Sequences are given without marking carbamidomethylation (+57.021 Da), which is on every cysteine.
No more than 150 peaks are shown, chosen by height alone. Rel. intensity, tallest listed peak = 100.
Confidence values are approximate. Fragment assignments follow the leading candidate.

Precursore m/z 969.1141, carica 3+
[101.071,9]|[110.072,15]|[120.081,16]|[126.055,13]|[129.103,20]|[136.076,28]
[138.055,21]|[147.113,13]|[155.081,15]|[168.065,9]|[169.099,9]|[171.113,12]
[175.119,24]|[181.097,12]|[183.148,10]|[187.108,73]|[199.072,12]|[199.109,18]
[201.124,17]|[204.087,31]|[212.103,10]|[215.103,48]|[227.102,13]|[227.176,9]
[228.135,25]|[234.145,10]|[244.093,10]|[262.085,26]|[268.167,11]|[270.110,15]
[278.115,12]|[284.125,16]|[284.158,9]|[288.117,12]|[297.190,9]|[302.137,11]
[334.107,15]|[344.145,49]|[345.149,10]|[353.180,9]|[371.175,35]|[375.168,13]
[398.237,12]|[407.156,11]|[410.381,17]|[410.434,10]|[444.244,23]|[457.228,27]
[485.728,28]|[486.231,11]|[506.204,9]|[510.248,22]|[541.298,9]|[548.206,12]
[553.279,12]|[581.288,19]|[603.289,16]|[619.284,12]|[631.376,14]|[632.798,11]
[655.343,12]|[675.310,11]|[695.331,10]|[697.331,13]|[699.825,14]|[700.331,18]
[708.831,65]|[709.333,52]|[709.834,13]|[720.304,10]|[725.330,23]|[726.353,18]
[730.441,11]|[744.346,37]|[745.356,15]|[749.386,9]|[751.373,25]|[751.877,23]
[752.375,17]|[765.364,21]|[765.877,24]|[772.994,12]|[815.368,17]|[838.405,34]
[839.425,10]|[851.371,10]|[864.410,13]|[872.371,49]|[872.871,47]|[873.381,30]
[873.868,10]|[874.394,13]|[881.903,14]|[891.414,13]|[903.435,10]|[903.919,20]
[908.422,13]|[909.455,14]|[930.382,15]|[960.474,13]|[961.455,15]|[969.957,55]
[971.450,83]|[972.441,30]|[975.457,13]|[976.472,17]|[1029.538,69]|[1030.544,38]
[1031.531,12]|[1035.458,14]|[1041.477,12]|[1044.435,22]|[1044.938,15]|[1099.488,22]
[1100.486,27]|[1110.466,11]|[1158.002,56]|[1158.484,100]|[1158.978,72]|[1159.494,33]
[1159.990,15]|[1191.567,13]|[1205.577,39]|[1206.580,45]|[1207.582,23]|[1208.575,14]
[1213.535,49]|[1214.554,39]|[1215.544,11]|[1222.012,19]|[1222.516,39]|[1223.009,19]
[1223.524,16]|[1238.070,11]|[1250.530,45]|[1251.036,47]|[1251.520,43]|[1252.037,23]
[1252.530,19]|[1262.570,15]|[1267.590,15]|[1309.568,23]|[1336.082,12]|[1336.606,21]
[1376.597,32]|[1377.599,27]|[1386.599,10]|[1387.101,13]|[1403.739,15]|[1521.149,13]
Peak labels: 175.119 y1, 510.248 y4, 581.288 y5, 744.346 y6, 485.728 y8^2, 1099.488 y9, 1213.535 y10, 1376.597 y11, 215.103 b2, 344.145 b3, 457.228 b4, 725.330 b6, 838.405 b7, 975.457 b8, 1205.577 b10, 603.289 b10^2, 1262.570 b11, 708.831 b13^2, 765.364 b14^2, 903.919 b16^2, 699.825 b13-18^2, 187.108 a2, 697.331 a6, 212.103 internal GPG, 268.167 internal PGL, 270.110 internal TEG-18, 284.125 internal EGP, 288.117 internal TEG, 407.156 internal YNE, 110.072 immonium H, 120.081 immonium F, 136.076 immonium Y, 345.149 b3 iso1, 486.231 y8^2 iso1, 700.331 b13-18^2 iso1, 709.333 b13^2 iso1, 709.834 b13^2 iso2, 745.356 y6 iso1, 1100.486 y9 iso1, 1206.580 b10 iso1, 1207.582 b10 iso2, 1377.599 y11 iso1
Match: DVELMHIHTEGPGLYNEPEYAGMFR
Estimated probability: 99%
Runners-up: none
Elemental formula: C129H189N33O40S2 | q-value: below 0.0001

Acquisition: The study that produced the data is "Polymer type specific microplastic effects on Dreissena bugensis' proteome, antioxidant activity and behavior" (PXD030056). The sample was obtained from Dreissena rostriformis bugensis. Sample details: material: digestive gland. Digest: trypsin. Analysis was carried out on Q Exactive HF-X.